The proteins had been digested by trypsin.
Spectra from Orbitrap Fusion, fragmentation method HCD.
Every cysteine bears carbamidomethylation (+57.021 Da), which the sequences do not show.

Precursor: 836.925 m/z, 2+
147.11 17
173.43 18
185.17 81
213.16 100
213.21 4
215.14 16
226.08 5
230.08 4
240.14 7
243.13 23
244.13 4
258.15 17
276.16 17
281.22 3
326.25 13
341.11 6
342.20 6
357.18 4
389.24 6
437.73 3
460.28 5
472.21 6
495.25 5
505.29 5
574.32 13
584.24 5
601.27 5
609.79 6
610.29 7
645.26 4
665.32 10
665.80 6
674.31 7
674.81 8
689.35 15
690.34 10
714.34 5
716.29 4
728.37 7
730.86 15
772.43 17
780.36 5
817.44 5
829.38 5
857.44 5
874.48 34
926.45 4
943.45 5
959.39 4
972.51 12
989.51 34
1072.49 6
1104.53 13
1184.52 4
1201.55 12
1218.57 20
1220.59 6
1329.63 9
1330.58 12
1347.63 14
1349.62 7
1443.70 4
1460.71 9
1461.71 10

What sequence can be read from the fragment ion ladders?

Precursor neutral mass is 1671.835 Da (m/z 836.925, charge state 2+).

For the y series, read from the C-terminus and start from water plus a proton (19.018):
y1 147.11: +128.09 = K
y2 276.16: +129.05 = E
y3 389.24: +113.08 = L/I
y4 460.28: +71.04 = A
y5 574.32: +114.04 = N
y6 689.35: +115.03 = D
y7 817.44: +128.09 = K
y8 874.48: +57.04 = G
y9 989.51: +115.03 = perhaps D
y10 1104.53: +115.02 = D
y11 1218.57: +114.04 = N
y12 1347.63: +129.06 = E
y13 1460.71: +113.08 = L/I
Step from the final y ion to the whole peptide (MH+): 212.13 = a gap, perhaps L/I + V

The b series is read from the N-terminus and starts from a proton (1.007):
b2 213.16: +212.15 = a gap, perhaps L/I + V
b3 326.25: +113.09 = L/I

Reading, N- to C-terminus: [212.15]LEND[115.03]GKDNALEK (unresolved stretches are given as masses). Each L may be isoleucine.

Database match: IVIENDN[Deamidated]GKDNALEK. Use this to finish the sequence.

Gap 212.15 -> IV (212.152)
Gap 115.03 -> N[Deamidated] (115.027)
Its calculated mass is 1671.832 Da, and the precursor gives 1671.835.

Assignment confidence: 0.99
Fragment ions:
147.11 y1
276.16 y2
389.24 y3
460.28 y4
574.32 y5
689.35 y6
817.44 y7
874.48 y8
437.73 y8++
989.51 y9
495.25 y9++
1104.53 y10
1218.57 y11
609.79 y11++
1347.63 y12
674.31 y12++
1460.71 y13
730.86 y13++
213.16 b2
326.25 b3
258.15 y2-H2O
857.44 y8-NH3
1201.55 y11-NH3
601.27 y11-NH3++
1329.63 y12-H2O
1330.58 y12-NH3
665.32 y12-H2O++
665.80 y12-NH3++
1443.70 y13-NH3
690.34 b13-H2O++
185.17 a2
215.14 internal IE-CO
243.13 internal IE
342.20 internal VIE
357.18 internal IEN
472.21 internal IEND
610.29 y11++ M+1
674.81 y12++ M+1
1461.71 y13 M+1